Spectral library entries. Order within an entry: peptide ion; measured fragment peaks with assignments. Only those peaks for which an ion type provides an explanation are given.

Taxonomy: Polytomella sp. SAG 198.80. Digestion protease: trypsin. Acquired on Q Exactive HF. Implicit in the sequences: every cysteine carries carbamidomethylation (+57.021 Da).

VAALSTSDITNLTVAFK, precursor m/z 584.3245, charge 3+
120.081 (Intensität 156) [imm. F]; 129.102 (Intensität 173) [y_1-H2O]; 143.118 (Intensität 79) [a_2]; 147.113 (Intensität 127) [y_1]; 171.113 (Intensität 183) [b_2];
173.128 (Intensität 299) [int LS-CO]; 201.123 (Intensität 146) [int LS]; 216.098 (Intensität 43) [int TN]; 228.135 (Intensität 40) [int NL]; 242.150 (Intensität 188) [b_3];
254.150 (Intensität 42) [int ALS-H2O]; 256.165 (Intensität 41) [int AAL]; 272.161 (Intensität 59) [int ALS]; 294.180 (Intensität 155) [y_2]; 311.171 (Intensität 50) [int ITN-H2O];
327.238 (Intensität 67) [a_4]; 329.181 (Intensität 40) [int ITN]; 355.234 (Intensität 47) [b_4]; 365.220 (Intensität 210) [y_3]; 391.144 (Intensität 78) [int STSD];
424.256 (Intensität 52) [b_5-H2O]; 442.263 (Intensität 77) [b_5]; 464.287 (Intensität 139) [y_4]; 565.334 (Intensität 621) [y_5]; 678.420 (Intensität 161) [y_6];
727.370 (Intensität 124) [b_8-H2O]; 745.379 (Intensität 319) [b_8]; 792.458 (Intensität 994) [y_7]; 876.479 (Intensität 171) [y_8-NH3]; 893.514 (Intensität 999) [y_8]
How sure: 99%

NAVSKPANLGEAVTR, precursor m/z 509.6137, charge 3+
158.092 (Intensität 41) [a_2]; 175.119 (Intensität 28) [y_1]; 186.087 (Intensität 26) [b_2]; 216.134 (Intensität 28) [int SK]; 276.167 (Intensität 11) [y_2];
283.140 (Intensität 25) [int PAN]; 285.156 (Intensität 17) [b_3]; 375.234 (Intensität 17) [y_3]; 396.224 (Intensität 16) [int PANL]; 446.271 (Intensität 110) [y_4];
505.770 (Intensität 21) [y_10-NH3++]; 514.279 (Intensität 75) [y_10++]; 557.304 (Intensität 15) [y_5-H2O]; 575.313 (Intensität 71) [y_5]; 614.325 (Intensität 27) [y_6-H2O];
632.335 (Intensität 380) [y_6]; 651.351 (Intensität 20) [b_7-NH3]; 671.381 (Intensität 12) [y_13++]; 745.423 (Intensität 95) [y_7]; 782.407 (Intensität 23) [b_8];
859.457 (Intensität 143) [y_8]; 930.498 (Intensität 136) [y_9]; 1010.523 (Intensität 64) [y_10-NH3]; 1027.551 (Intensität 999) [y_10]
How sure: 99%

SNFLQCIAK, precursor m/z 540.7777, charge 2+
120.081 (Intensität 195) [imm. F]; 129.102 (Intensität 122) [y_1-H2O]; 147.112 (Intensität 64) [y_1]; 202.081 (Intensität 200) [b_2]; 345.157 (Intensität 98) [int CIA];
349.150 (Intensität 84) [b_3]; 491.267 (Intensität 219) [y_4]; 602.290 (Intensität 438) [y_5-NH3]; 619.322 (Intensität 625) [y_5]; 732.406 (Intensität 994) [y_6];
879.472 (Intensität 999) [y_7]
How sure: 99%